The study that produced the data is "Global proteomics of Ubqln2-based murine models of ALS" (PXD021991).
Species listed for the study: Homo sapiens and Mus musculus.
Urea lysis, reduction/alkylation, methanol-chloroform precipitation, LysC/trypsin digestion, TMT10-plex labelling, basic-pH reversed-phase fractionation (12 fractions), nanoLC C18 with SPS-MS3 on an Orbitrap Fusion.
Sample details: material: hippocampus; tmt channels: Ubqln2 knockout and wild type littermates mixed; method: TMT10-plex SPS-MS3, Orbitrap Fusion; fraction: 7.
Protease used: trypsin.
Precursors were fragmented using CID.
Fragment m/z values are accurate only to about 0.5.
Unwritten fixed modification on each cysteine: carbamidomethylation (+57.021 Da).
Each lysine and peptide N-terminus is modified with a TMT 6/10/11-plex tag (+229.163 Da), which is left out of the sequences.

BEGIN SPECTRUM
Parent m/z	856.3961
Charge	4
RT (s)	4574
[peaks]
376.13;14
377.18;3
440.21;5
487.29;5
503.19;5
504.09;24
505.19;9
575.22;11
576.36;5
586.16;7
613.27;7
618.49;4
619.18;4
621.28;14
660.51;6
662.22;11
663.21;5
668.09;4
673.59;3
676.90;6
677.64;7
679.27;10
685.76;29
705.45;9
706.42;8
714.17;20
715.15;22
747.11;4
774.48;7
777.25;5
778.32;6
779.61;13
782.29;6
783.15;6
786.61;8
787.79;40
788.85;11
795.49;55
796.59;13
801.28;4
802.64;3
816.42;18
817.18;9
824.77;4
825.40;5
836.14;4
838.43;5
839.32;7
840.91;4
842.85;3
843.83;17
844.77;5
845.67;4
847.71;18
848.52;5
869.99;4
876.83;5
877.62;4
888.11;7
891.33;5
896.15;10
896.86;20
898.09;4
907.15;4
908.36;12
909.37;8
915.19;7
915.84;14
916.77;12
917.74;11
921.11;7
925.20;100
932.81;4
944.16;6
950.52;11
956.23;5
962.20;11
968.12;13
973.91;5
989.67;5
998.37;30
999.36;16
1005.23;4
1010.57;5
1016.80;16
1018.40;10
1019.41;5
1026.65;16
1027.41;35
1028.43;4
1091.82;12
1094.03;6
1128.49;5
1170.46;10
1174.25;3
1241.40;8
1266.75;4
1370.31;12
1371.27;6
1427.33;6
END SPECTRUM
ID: PLNNNSEGDAEGFGSDPQQCANNDSAQK
Probability: 99%
Alternative assignments: none close
Mods: only the fixed ones
Elemental formula: C133[13C]8H218N40[15N]2O55S
Calculated mass: 3421.5482 Da
Explained intensity: 43%
Bonds covered: 14 of 27
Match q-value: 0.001
Protein match: Inactive tyrosine-protein kinase PEAK1 (Peak1, Q69Z38)
Measured neutral mass: 3421.555 Da
Marked peaks:
ion	m/z
y1	376.13
y2	504.09
y3	575.22
y4	662.22
y5	777.25
y6	891.33
y12++	795.49
y14++	896.86
y15++	925.20
y17++	1027.41
y18++	1091.82
b2	440.21
b5	782.29
b9	1170.46
b10	1241.40
b13++	787.79
b14++	816.42
y15-H2O++	915.84
b16-H2O++	908.36
b7 or y16++	998.37
y1 iso1	377.18
y2 iso1	505.19
y3 iso1	576.36
y4 iso1	663.21